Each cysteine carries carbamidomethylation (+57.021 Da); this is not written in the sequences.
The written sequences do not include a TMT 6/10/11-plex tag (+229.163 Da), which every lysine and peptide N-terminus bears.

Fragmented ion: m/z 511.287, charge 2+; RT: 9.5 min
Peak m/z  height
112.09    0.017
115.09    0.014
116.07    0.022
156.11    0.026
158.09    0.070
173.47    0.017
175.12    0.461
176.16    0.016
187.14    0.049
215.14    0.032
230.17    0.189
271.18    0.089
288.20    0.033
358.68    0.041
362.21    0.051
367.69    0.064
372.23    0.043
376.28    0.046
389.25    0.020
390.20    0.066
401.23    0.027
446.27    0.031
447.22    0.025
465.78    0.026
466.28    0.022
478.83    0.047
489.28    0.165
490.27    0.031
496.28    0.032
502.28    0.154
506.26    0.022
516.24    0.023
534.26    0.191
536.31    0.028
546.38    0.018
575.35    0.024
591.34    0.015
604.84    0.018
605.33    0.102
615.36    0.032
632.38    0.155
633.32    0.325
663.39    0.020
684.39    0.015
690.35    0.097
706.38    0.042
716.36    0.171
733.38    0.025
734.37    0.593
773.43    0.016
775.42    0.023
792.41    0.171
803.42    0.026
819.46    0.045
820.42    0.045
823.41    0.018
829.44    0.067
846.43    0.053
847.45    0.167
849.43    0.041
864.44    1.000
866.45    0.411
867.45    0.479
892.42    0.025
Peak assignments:
- 175.12: y1
- 288.20: y2
- 389.25: y3
- 575.35: y5
- 632.38: y6
- 390.20: b1
- 447.22: b2
- 534.26: b3
- 633.32: b4
- 734.37: b5
- 847.45: b6
- 158.09: y1-NH3
- 271.18: y2-NH3
- 372.23: y3-NH3
- 615.36: y6-NH3
- 516.24: b3-H2O
- 716.36: b5-H2O
- 829.44: b6-H2O
- 362.21: a1
- 506.26: a3
- 605.33: a4
- 706.38: a5
- 819.46: a6
- 502.28: prec-H2O++
- 187.14: internal TI-CO
- 215.14: internal TI
- 112.09: R-NH3 immonium
- 230.17: cleaved tag
ID: CGSVTIR
Match confidence: firm
Other candidates: none in contention
Modifications: only the fixed ones; Formula: C39[13C]4H77N12[15N]O13S; Bonds covered: 6 of 6; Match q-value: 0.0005; From protein: Small ribosomal subunit protein uS5 (CHLRE_01g039250v5, A0A2K3E794); Residues: 186-192; Observed mass: 1020.559 Da; Order not shown by the fragments: none

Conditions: This sample is of Chlamydomonas reinhardtii origin. Sample details: material: extracellular vesicles from culture medium. The digest was prepared with trypsin. Precursors were fragmented using HCD; instrument: Orbitrap Fusion.